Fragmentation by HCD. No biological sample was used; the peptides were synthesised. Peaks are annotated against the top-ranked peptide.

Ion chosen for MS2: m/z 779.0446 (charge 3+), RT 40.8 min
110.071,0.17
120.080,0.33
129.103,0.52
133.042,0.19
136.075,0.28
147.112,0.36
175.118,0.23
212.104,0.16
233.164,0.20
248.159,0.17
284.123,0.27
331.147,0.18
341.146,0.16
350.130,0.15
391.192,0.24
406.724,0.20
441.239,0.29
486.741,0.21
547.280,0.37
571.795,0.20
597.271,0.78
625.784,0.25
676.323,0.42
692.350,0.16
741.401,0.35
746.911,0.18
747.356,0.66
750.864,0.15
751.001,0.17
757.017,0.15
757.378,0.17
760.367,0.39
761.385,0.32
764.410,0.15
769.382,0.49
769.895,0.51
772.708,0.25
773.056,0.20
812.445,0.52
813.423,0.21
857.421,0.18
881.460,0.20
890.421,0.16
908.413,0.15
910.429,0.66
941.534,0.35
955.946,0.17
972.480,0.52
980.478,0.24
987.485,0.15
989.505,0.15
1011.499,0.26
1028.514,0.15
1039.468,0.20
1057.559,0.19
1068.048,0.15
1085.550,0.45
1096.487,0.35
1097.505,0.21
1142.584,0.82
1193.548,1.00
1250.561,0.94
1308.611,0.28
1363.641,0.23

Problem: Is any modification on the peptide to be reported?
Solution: Yes, it carries carbamidomethylation on C1 and carbamidomethylation on C8.

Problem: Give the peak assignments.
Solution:
y1 175.12
y3 391.19
y5 547.28
y6 676.32
y7 747.36
y8 910.43
y9 1039.47
y10 1096.49
y11 1193.55
y11(2+) 597.27
y12 1250.56
y12(2+) 625.78
y13 1363.64
b6 741.40
b7 812.45
b7(2+) 406.72
b8 972.48
b8(2+) 486.74
b9 1085.55
b10 1142.58
b10(2+) 571.80
a1 133.04
a9 1057.56
GPG internal 212.10
PGE internal 284.12
GPGE internal 341.15
Y immonium 136.08

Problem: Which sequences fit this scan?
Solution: {"C[Carbamidomethyl]RLPTLAC[Carbamidomethyl]LGPGEYAEGVSER": "almost certain, 99%"}

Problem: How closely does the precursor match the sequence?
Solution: Calculated m/z: 779.0438; error: +1.0 ppm.

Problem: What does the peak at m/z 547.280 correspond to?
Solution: The peak at m/z 547.280 comes from y5, that is, the last 5 residues (GVSER), charge 1+.

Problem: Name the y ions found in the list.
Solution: y1, y3, y5, y6, y7, y8, y9, y10, y11, y12 and y13.

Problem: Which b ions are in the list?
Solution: b6, b7, b8, b9 and b10.